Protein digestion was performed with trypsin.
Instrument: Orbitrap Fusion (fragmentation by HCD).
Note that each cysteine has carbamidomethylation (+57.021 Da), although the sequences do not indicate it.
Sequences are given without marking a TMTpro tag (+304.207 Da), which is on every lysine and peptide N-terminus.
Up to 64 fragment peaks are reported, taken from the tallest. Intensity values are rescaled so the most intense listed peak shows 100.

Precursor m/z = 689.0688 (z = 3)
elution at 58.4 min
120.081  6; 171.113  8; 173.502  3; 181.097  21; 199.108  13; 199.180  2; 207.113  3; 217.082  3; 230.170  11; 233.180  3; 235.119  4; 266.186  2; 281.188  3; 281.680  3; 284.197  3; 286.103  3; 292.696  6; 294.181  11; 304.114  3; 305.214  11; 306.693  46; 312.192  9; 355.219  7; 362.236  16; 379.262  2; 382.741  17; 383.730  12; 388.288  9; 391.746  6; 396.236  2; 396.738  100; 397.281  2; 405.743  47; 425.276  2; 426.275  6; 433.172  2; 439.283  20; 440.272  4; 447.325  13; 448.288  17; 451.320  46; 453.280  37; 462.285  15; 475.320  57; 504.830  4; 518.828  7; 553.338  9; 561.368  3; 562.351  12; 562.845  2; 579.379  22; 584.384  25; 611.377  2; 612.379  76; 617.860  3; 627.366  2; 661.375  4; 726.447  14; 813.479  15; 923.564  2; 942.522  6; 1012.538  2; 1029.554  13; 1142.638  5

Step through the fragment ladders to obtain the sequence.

The precursor m/z of 689.0688 at charge 3+ translates to a neutral mass of 2064.185 Da.

y series read C-terminus first; origin at water plus a proton (19.018):
y1 451.320: +432.302 = K(+304.21)
y2 579.379: +128.059 = Q
y3 726.447: +147.068 = F
y4 813.479: +87.032 = S
y5 942.522: +129.043 = E
y6 1029.554: +87.032 = S
y7 1142.638: +113.084 = L/I
Delta (MH+ - last y): 922.55 = an unassigned stretch

b ions in order from the N-terminus, measured from a proton (1.007):
b1 362.236: +361.229 = G with the terminal +304.21
b2 475.320: +113.084 = L/I
b3 612.379: +137.059 = H
b? 923.564: +311.185 = an unassigned stretch

So far the sequence reads GLH{311.185}LSESFQK, with masses in place of the unread parts. I and L are not distinguished.

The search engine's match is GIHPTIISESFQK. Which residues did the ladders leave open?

- PTI: calculated 311.185, observed 311.185
Total: 2064.186 Da calculated, 2064.185 Da from the precursor.

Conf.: confident, 99%
Labelled peaks: [(120.081, "immonium F"), (171.113, "int(PT-CO)"), (181.097, "int(PT-H2O)"), (199.108, "int(PT)"), (217.082, "int(SE)"), (235.119, "int(HP)"), (281.680, "y2-NH3^2"), (286.103, "int(SES-H2O)"), (294.181, "int(PTI-H2O)"), (304.114, "int(SES)"), (305.214, "whole tag"), (306.693, "b3^2"), (312.192, "int(PTI)"), (355.219, "b4^2"), (362.236, "b1"), (396.738, "b5-H2O^2"), (405.743, "b5^2"), (425.276, "int(PTII)"), (447.325, "a2"), (451.320, "y1"), (453.280, "b6-H2O^2"), (462.285, "b6^2"), (475.320, "b2"), (518.828, "b7^2"), (553.338, "b8-H2O^2"), (561.368, "y2-H2O"), (579.379, "y2"), (584.384, "a3"), (612.379, "b3"), (617.860, "b9-H2O^2"), (661.375, "b10-H2O^2"), (726.447, "y3"), (813.479, "y4"), (923.564, "b6"), (942.522, "y5"), (1029.554, "y6"), (1142.638, "y7")]